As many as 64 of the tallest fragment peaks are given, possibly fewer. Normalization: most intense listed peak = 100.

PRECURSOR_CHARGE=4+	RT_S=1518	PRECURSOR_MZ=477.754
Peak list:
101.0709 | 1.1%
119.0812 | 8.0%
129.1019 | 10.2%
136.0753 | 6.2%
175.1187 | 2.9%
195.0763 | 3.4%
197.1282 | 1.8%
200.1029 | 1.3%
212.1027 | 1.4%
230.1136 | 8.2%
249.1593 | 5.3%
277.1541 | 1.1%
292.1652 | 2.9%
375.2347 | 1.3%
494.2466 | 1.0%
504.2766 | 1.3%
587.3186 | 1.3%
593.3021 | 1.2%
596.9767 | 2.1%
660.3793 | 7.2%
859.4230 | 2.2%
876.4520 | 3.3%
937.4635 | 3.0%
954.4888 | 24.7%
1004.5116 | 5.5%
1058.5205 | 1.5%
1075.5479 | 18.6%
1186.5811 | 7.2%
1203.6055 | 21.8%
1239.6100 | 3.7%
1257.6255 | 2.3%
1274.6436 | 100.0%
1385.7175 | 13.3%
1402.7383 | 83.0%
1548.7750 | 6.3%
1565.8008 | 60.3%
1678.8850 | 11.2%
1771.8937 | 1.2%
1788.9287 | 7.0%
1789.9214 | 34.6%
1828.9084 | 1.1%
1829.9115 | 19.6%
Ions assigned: 1274.6436 (y_11), 1402.7383 (y_12), 1565.8008 (y_13), 1789.9214 (y_15-NH3), 1203.6055 (y_10), 1075.5479 (y_9), 1385.7175 (y_12-NH3), 1678.8850 (y_14), 230.1136 (b_2), 660.3793 (y_5), 1186.5811 (y_10-NH3), 1788.9287 (y_15-H2O), 1548.7750 (y_13-NH3), 136.0753 (Imm-Y), 1004.5116 (y_8), 249.1593 (internal-IY-CO), 876.4520 (y_7), 175.1187 (y_1), 292.1652 (internal-YK), 1257.6255 (y_11-NH3), 859.4230 (y_7-NH3), 1058.5205 (y_9-NH3), 212.1027 (b_2-H2O), 504.2766 (y_4), 200.1029 (internal-AQ), 375.2347 (y_3), 593.3021 (y_10-H2O++), 101.0709 (Imm-Q), 277.1541 (internal-IY), 494.2466 (y_8-NH3++)
Peptide call: TQIYKAQAQTDRESLR
Est. probability: 99%
PTMs: none
Monoisotopic mass: 1906.9861 Da
Explained intensity: 84%
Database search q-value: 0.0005
From protein: HLA class I histocompatibility antigen, B alpha chain (HLA-B, P01889)
Protein positions: 88-103
Species: Homo sapiens
Observed mass: 1906.987 Da

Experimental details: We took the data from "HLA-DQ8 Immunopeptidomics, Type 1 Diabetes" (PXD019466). The sample was taken from Homo sapiens. Conditions of this sample: material: B lymphoblastoid cells (EBV-transformed), HLA-DQ8 immunopurified peptides; extract: anti-HLA-DQ immunoaffinity, acid elution. Digestion: none; peptides measured without protease treatment. Instrument: Orbitrap Fusion.